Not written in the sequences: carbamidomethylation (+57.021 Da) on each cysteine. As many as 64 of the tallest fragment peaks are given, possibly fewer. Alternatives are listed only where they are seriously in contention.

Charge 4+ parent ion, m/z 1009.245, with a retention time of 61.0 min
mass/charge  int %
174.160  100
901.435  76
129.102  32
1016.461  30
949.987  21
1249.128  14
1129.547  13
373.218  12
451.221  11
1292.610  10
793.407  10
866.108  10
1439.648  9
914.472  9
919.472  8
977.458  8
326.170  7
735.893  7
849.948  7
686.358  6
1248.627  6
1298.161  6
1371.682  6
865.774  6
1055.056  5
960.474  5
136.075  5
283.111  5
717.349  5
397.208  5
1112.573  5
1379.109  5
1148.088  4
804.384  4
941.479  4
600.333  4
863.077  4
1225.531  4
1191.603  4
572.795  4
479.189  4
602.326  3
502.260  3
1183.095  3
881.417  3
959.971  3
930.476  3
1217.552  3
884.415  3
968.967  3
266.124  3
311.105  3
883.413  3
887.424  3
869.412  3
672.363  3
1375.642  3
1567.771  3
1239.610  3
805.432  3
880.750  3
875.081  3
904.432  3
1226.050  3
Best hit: HQKPTNVNPQGGIVDIEAPIDASNVM(ox)YLDPSTNEPTR
Estimated probability: 0.99
Modifications: oxidation on M26 | Elemental formula: C172H273N49O61S | Calculated monoisotopic mass: 4032.9487 Da | Share of listed intensity explained: 63% | Bonds covered: 24 of 36 | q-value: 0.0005 | Source protein: Large ribosomal subunit protein uL24 (rplX, Q88XX5) | Location: 44-80
What each peak is: 136.075 is immonium Y | 266.124 is b2 | 283.111 is M(ox)Y-CO internal | 311.105 is M(ox)Y internal | 326.170 is PID internal | 373.218 is y3 | 397.208 is APID internal | 451.221 is y8++ | 502.260 is y4 | 572.795 is b10++ | 686.358 is b13++ | 717.349 is y6 | 735.893 is b14++ | 793.407 is b15++ | 804.384 is y7 | 805.432 is b7 | 849.948 is b16++ | 865.774 is b25+++ | 866.108 is b25+++ iso1 | 884.415 is y8-NH3 | 901.435 is y8 | 914.472 is b17++ | 919.472 is b8 | 941.479 is b18-NH3++ | 949.987 is b18++ | 1016.461 is y9 | 1055.056 is b20++ | 1112.573 is b21++ | 1129.547 is y10 | 1148.088 is b22++ | 1183.095 is b23-NH3++ | 1191.603 is b23++ | 1239.610 is b24-H2O++ | 1248.627 is b24++ | 1249.128 is b24++ iso1 | 1292.610 is y11 | 1298.161 is b25++ | 1371.682 is b26++ | 1375.642 is y12-CH4SO | 1439.648 is y12

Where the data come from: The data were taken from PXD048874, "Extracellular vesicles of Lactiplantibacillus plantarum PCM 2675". The peptides come from proteins digested with trypsin. Recorded on Q Exactive HF.